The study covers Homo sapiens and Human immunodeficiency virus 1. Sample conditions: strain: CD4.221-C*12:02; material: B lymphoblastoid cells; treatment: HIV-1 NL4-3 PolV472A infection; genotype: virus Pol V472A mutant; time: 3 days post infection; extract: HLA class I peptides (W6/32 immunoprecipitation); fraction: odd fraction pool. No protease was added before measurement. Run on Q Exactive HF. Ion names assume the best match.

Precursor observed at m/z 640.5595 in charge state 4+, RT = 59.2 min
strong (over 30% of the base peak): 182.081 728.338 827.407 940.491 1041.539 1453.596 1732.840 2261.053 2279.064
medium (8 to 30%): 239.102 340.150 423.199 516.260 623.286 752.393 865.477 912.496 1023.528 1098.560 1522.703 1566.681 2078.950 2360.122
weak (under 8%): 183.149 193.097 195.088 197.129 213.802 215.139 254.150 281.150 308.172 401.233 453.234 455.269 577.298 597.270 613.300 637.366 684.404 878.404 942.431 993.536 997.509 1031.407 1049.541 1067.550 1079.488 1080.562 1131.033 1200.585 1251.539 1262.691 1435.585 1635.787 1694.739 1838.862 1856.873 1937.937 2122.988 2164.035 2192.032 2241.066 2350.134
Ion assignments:
182.081 y1 +Y
281.150 y2 +V
637.366 y5 +RIS
752.393 y6 +D
865.477 y7 +L
993.536 y8 +Q
195.088 b2 +HG
308.172 b3 +I
423.199 b4 +D
942.431 b9
1079.488 b10 +H
1251.539 b12 +GD
1453.596 b14 +SD
1566.681 b15 +L
1694.739 b16 +Q
2078.950 b19 +LDR
2192.032 b20 +I
2279.064 b21 +S
1435.585 b14-H2O
2261.053 b21-H2O
1131.033 b21-H2O++
2360.122 b22-H2O
2164.035 a20
Assignment: HGIDPTGTYHGDSDLQLDRISVY (0.99)
PTMs: none | Theoretical neutral mass: 2558.2037 Da | Precursor error: +2.0 ppm | Source protein: Tubulin beta chain (TUBB, P07437) | Residues: 28-50 | Species: Homo sapiens
Likely co-fragmented peptide: RIMDPDVITGY [z=2] - y2 239.102, y3 340.150, b3 401.233, y4 453.234, b4 516.260, b6 728.338, b7 827.407, b8 940.491, b9 1041.539, b10 1098.560